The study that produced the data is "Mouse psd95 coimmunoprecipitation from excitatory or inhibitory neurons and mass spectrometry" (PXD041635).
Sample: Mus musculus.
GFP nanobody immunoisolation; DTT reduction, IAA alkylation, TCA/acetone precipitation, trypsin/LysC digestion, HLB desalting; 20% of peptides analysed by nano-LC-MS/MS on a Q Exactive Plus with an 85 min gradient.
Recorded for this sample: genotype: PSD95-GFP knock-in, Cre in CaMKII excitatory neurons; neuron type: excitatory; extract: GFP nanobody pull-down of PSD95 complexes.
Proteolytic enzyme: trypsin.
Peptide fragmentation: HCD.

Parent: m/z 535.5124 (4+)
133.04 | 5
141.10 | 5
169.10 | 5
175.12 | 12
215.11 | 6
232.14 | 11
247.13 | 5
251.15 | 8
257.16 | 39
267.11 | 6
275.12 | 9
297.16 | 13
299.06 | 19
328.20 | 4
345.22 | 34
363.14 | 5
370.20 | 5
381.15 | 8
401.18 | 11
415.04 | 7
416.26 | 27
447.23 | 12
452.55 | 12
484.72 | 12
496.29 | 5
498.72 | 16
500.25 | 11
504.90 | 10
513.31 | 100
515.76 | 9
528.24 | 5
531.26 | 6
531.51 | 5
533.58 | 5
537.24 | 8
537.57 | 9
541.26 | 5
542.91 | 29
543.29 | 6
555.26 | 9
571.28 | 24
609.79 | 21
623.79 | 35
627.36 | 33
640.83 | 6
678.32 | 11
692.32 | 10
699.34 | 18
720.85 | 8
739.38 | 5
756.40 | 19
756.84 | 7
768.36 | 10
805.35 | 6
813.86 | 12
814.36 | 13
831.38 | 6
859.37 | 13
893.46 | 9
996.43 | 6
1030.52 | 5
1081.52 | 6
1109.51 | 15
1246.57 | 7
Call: ERDVAQC[Carbamidomethyl]HLHHENPALGR
Conf.: 98%
Modified residues: carbamidomethylation on C7
Elemental formula: C88H139N33O28S
Calculated mass: 2138.0188 Da
Share of listed intensity explained: 83%
Cleavages seen: 15 of 17
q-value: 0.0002
Protein match: IQ motif and SEC7 domain-containing protein 2 (Iqsec2, Q5DU25)
Protein positions: 151-168
Taxon: Mus musculus
Neutral mass: 2138.020 Da
Residues the ladder does not order: E1-D3
What each peak is: C(cam) immonium 133.04 | internal-PA-28 141.10 | internal-PA 169.10 | y1 175.12 | y2-17 215.11 | y2 232.14 | internal-HH-28 247.13 | internal-HL 251.15 | y5^2+ 257.16 | internal-HE 267.11 | internal-HH 275.12 | y3-17 328.20 | y3 345.22 | internal-HEN-18 363.14 | internal-HEN 381.15 | b3 401.18 | y4 416.26 | y8^2+ 447.23 | y5-17 496.29 | b8^2+ 498.72 | b4 500.25 | b12^3+ 504.90 | y5 513.31 | y9^2+ 515.76 | precursor-17^4+ 531.26 | precursor-17^4+ 13C 531.51 | b13^3+ 542.91 | a5 543.29 | b9^2+ 555.26 | b5 571.28 | b10^2+ 623.79 | y6 627.36 | y11^2+ 640.83 | b11^2+ 692.32 | b6 699.34 | y12^2+ 720.85 | y7-17 739.38 | y7 756.40 | b12^2+ 756.84 | b13-17^2+ 805.35 | b13^2+ 813.86 | b13^2+ 13C 814.36 | a7 831.38 | b7 859.37 | y8 893.46 | b8 996.43 | y9 1030.52 | a9 1081.52 | b9 1109.51 | b10 1246.57